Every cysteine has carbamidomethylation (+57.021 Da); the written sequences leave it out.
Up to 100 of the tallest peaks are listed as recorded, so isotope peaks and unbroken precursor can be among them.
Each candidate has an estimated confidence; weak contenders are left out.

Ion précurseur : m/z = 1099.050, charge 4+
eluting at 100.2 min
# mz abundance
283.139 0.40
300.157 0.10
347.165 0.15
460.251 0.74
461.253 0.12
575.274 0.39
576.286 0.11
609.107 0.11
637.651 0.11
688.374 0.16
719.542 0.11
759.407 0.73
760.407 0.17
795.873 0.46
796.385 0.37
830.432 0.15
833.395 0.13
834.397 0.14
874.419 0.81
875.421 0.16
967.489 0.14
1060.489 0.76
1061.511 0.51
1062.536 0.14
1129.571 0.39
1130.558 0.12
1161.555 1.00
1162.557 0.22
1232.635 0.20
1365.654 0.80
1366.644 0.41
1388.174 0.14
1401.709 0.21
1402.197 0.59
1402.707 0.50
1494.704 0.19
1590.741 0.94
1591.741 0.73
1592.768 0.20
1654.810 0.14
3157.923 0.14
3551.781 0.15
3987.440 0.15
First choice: LGEVVNTHGPVEPDKDNIRQEPYTLPQGFTWDALDLGDR isolated at M+1 (confidence 90%)
Mods: none | Chemical formula: C194H295N53O64 | Monoisotopic mass: 4391.1458 Da | Intensity explained: 72% | Species: Homo sapiens | Stretches of unproven order: L1-E3, V4-E12, P13-L25, P26-Q27, G28-F29, G37-R39
Peaks accounted for: 283.139 = PQG internal, 300.157 = b3, 347.165 = y3, 460.251 = y4, 461.253 = y4 13C, 575.274 = y5, 688.374 = y6, 759.407 = y7, 760.407 = y7 13C, 795.873 = y14++, 874.419 = y8, 875.421 = y8 13C, 1060.489 = y9, 1161.555 = y10, 1162.557 = y10 13C, 1232.635 = b12, 1365.654 = y12, 1401.709 = b25++, 1402.197 = y24-NH3++, 1402.707 = y24-NH3++ 13C, 1590.741 = y14, 1591.741 = y14 13C

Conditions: Species of origin: Homo sapiens. The sample: material: cultured cells; fraction: HILIC fraction 14. Protein digestion was performed with trypsin. The method of fragmentation was HCD.